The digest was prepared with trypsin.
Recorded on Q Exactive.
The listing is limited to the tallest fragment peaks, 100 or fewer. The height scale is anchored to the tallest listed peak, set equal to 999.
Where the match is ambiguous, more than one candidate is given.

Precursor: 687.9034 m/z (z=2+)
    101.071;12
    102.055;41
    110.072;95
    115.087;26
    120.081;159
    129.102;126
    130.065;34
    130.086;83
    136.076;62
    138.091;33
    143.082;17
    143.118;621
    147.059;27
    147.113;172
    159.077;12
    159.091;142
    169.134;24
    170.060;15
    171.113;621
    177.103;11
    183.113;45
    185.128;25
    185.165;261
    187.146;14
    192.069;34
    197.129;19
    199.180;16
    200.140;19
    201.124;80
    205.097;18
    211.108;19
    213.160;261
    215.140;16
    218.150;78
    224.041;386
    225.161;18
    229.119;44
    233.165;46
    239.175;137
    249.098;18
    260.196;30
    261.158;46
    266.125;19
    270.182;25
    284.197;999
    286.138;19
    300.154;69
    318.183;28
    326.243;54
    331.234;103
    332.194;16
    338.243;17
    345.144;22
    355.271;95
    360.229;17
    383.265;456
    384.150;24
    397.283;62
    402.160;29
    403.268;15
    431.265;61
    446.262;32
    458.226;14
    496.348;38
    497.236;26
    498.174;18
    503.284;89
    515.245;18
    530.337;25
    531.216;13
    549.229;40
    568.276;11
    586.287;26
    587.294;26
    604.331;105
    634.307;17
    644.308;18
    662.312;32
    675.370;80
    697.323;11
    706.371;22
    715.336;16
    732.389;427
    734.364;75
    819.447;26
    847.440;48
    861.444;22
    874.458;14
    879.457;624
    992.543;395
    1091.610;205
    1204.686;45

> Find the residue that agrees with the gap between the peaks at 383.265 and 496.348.
Observed difference: 113.083. Matching residue: leucine or isoleucine (L/I). Residue mass: 113.084.

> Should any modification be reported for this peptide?
None to report.

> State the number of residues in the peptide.
14 residues long.

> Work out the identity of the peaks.
y1 +K: 147.11
y2 +A: 218.15
y3 +L: 331.23
y4 +D: 446.26
y5 +G: 503.28
y6 +T: 604.33
y7 +A: 675.37
y8 +G: 732.39
y9 +F: 879.46
y10 +I: 992.54
y11 +V: 1091.61
y12 +I: 1204.69
b2 +AV: 171.11
b3 +I: 284.20
b4 +V: 383.27
b5 +I: 496.35
y1-H2O: 129.10
y1-NH3: 130.09
y2-H2O: 200.14
y2-NH3: 201.12
y9-H2O: 861.44
a2: 143.12
a4: 355.27
int. TG: 159.08
int. FG-CO: 177.10
int. LA: 185.13
int. VI-CO: 185.17
int. FG: 205.10
int. VI: 213.16
int. DL: 229.12
int. IF-CO: 233.17
int. IF: 261.16
int. GDL: 286.14
int. DLA: 300.15
int. IFG: 318.18
int. IVI: 326.24
int. VIF: 360.23
imm(F): 120.08

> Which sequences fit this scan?
- AVIVIFGATGDLAK (confident)

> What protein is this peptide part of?
Glucose-6-phosphate 1-dehydrogenase (zwf, P54547), residues 9 to 22.

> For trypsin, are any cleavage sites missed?
No site was missed.

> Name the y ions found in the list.
y1, y2, y3, y4, y5, y6, y7, y8, y9, y10, y11 and y12.

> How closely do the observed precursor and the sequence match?
The theoretical m/z is 687.9032, which gives an error of +0.3 ppm.